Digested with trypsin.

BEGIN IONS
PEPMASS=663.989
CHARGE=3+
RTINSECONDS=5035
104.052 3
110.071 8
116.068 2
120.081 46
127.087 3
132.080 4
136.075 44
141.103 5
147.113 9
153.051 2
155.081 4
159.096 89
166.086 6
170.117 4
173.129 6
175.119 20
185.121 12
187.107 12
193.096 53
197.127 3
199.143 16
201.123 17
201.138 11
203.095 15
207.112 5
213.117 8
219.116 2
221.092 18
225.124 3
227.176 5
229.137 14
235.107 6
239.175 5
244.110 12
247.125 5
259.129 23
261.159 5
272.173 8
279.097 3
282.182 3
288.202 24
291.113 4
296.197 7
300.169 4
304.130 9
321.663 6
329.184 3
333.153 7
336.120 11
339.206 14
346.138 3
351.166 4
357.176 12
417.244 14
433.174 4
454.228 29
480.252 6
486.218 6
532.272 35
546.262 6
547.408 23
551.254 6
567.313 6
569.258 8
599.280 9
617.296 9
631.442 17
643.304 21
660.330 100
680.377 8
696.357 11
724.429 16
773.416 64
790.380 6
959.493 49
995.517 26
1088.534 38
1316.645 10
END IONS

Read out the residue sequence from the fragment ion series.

The uncharged mass of the precursor at m/z 663.989 (3+) is 1988.945 Da.

y ions: C-terminus first, starting mass water plus a proton (19.018):
y1 175.119: +156.101 = R
y2 288.202: +113.083 = L/I
y3 417.244: +129.042 = E
y4 532.272: +115.028 = D
y5 660.330: +128.058 = Q
y6 773.416: +113.086 = L/I
y7 959.493: +186.077 = W
y8 1088.534: +129.041 = E
y10 1316.645: +228.111 = tentatively D + L/I, or E + V, or M + P, order unknown
From the last y ion to the whole peptide (MH+): 673.31 = an open gap

For the b series, read from the N-terminus and start from a proton (1.007):
b2 221.092: +220.085 = tentatively G + Y, order unknown
b3 336.120: +115.028 = D
b4 433.174: +97.054 = P
b5 546.262: +113.088 = L/I

From b 546.262, y 1316.645 and the neutral mass: 128.05 = Q

From these steps alone: <gap 220.085>DPLQ<gap 228.111>EWLQDELR. Mass does not tell L from I, so L stands for either.

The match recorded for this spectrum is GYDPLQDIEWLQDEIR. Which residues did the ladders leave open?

The gap of 220.085 is GY, calculated 220.085.
The gap of 228.111 is DI, calculated 228.111.
The peptide's calculated mass is 1988.948 Da.

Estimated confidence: 0.99
Ion assignments: [(175.119, "y1"), (288.202, "y2"), (417.244, "y3"), (532.272, "y4"), (660.330, "y5"), (773.416, "y6"), (959.493, "y7"), (480.252, "y7(2+)"), (1088.534, "y8"), (1316.645, "y10"), (221.092, "b2"), (336.120, "b3"), (433.174, "b4"), (546.262, "b5"), (643.304, "y5-NH3"), (321.663, "y5-H2O(2+)"), (193.096, "a2"), (279.097, "internal-YD"), (300.169, "internal-WL"), (357.176, "internal-LQD"), (454.228, "internal-DPLQ"), (486.218, "internal-QDIE"), (567.313, "internal-PLQDI"), (696.357, "internal-PLQDIE"), (136.075, "imm Y")]